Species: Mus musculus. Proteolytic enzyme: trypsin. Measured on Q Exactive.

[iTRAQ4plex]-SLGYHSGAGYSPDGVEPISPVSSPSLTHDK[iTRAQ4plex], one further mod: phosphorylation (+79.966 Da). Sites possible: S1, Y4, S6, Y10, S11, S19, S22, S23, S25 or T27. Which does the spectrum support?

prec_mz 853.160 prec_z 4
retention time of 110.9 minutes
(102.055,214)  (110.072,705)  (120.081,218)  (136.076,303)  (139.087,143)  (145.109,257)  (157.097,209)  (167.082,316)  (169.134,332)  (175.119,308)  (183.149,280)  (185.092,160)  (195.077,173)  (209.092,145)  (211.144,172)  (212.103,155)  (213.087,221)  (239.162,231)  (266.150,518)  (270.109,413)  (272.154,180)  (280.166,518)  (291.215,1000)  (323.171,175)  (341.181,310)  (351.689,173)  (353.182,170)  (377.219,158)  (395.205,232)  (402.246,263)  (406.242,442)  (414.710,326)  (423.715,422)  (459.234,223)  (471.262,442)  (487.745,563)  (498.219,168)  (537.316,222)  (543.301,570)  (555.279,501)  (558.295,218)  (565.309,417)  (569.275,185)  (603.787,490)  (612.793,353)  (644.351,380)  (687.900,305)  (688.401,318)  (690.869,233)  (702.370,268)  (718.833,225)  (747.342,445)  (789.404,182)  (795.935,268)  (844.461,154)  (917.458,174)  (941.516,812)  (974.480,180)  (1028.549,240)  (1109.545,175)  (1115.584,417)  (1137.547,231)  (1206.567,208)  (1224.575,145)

y9(2+) at 558.295 and y9 at 1115.584 can be explained by S19 but not by S22. A fit to y9(2+) at 558.295, y8 at 1028.549 and y9 at 1115.584 is obtained with S19 and not with S23. Putting the modification on S19 matches y7(2+) at 471.262, y7 at 941.516 and y9 at 1115.584; putting it on S25 does not. Site: S19. Peptide: [iTRAQ4plex]-SLGYHSGAGYSPDGVEPIS[Phospho]PVSSPSLTHDK[iTRAQ4plex].

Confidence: firm, 99%
Ions assigned: y1 (291.215), y7 (941.516), H immonium (110.072), y3 (543.301), b9(2+) (487.745), PVSSPS internal (555.279), b11-18(2+) (603.787), b14(2+) (747.342), y7(2+) (471.262), y2 (406.242), b7(2+) (423.715), b4 (565.309), y9 (1115.584), PDG internal (270.109), y4 (644.351), b11(2+) (612.793), b7-18(2+) (414.710), SP-18 internal (167.082), Y immonium (136.076), PI-28 internal (183.149), y14-98(2+) (795.935), b5 (702.370), b3 (402.246), cleaved tag (145.109), y8 (1028.549), y12-98(2+) (690.869), b6(2+) (395.205), b10 (1137.547), b13(2+) (718.833), b8(2+) (459.234), a4 (537.316), PD internal (213.087), y9(2+) (558.295), E immonium (102.055), GV internal (157.097), b11-18 (1206.567), b10(2+) (569.275), b6 (789.404), y3(2+) (272.154), b9 (974.480), a10 (1109.545), b8 (917.458), b5(2+) (351.689), PI internal (211.144), PDGVE internal (498.219), SP internal (185.092), y6 (844.461), b11 (1224.575)